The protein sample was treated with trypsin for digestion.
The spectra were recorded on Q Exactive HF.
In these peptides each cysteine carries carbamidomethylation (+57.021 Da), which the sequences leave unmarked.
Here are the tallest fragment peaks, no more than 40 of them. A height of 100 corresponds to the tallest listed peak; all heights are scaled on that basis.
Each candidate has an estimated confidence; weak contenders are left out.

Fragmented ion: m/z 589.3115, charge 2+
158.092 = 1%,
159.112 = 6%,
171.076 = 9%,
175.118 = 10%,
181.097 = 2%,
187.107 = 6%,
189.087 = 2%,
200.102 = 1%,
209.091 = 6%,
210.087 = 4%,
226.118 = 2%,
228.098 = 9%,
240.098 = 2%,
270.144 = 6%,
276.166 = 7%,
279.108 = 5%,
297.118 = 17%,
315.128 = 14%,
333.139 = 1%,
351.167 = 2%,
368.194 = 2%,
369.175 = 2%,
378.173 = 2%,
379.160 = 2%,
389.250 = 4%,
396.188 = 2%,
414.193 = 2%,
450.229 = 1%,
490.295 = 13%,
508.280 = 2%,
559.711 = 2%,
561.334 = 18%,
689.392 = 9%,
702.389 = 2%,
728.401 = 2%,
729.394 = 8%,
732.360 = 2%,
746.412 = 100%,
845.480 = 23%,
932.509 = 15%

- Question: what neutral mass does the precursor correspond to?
  From (m/z − 1.00728) × 2 we get 1176.608 Da.

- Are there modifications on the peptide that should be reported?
  The answer is no.

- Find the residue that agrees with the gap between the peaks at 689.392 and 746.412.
  The two peaks differ by 57.020; this matches glycine (G), residue mass 57.021.

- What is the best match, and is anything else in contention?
  GSTSVGQATLTR (prob. 0.99)

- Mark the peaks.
  175.118 -> y1, 276.166 -> y2, 389.250 -> y3, 490.295 -> y4, 561.334 -> y5, 689.392 -> y6, 746.412 -> y7, 845.480 -> y8, 932.509 -> y9, 333.139 -> b4, 158.092 -> y1-NH3, 728.401 -> y7-H2O, 508.280 -> y10-H2O^2+, 228.098 -> b3-H2O, 315.128 -> b4-H2O, 414.193 -> b5-H2O, 159.112 -> int SV-CO, 171.076 -> int ST-H2O, 187.107 -> int SV, 189.087 -> int ST, 200.102 -> int QA

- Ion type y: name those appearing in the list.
  y1, y2, y3, y4, y5, y6, y7, y8 and y9.

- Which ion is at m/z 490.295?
  The ion at m/z 490.295 is y4, corresponding to the last 4 residues (TLTR), charge 1+.

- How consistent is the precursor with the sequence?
  From the calculated m/z, 589.3122, an error of -1.2 ppm follows.